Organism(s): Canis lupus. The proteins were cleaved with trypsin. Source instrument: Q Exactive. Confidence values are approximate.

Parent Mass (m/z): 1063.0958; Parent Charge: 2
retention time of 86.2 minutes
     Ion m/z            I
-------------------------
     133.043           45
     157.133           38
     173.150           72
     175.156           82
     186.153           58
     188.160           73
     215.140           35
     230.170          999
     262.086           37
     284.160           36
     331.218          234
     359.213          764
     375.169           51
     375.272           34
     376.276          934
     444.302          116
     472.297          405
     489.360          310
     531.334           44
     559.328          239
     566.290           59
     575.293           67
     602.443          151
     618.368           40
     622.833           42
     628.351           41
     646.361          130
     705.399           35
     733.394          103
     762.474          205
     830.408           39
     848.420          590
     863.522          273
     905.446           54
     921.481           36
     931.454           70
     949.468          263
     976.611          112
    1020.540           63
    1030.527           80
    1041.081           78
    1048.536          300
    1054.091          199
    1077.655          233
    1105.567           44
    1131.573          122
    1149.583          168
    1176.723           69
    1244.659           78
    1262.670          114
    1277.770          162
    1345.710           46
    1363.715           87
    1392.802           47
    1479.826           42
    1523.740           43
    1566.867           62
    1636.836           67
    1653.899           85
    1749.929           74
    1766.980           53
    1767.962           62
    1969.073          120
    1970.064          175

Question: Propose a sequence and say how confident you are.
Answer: [+229.1629]-ELSSSDTVTLTC[+57.0215]LIK[+229.1629]
Reliability: very high
Alternative assignments: none

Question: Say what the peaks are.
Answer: imm C(cam) = 133.043 | int(TL) = 215.140 | tag ion = 230.170 | int(TC[+57.0215]) = 262.086 | a1 = 331.218 | b1 = 359.213 | int(LTC[+57.0215]) = 375.169 | y1 = 376.276 | a2 = 444.302 | b2 = 472.297 | y2 = 489.360 | a3 = 531.334 | b3 = 559.328 | y3 = 602.443 | a4 = 618.368 | b4-18 = 628.351 | b4 = 646.361 | a5 = 705.399 | b5 = 733.394 | y4 = 762.474 | b6-18 = 830.408 | b6 = 848.420 | y5 = 863.522 | b7-18 = 931.454 | b7 = 949.468 | y6 = 976.611 | a8 = 1020.540 | b8-18 = 1030.527 | b8 = 1048.536 | p-18^2+ = 1054.091 | y7 = 1077.655 | b9-18 = 1131.573 | b9 = 1149.583 | y8 = 1176.723 | b10-18 = 1244.659 | b10 = 1262.670 | y9 = 1277.770 | b11-18 = 1345.710 | b11 = 1363.715 | y10 = 1392.802 | y11 = 1479.826 | b12 = 1523.740 | y12 = 1566.867 | b13 = 1636.836 | y13 = 1653.899 | b14 = 1749.929 | y14 = 1766.980

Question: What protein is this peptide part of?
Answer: Ig-like domain-containing protein (A0A8C0M3A1), residues 440 to 454 (shared; other genes: 3).

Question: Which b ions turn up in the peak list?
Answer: b1, b2, b3, b4, b5, b6, b7, b8, b9, b10, b11, b12, b13 and b14.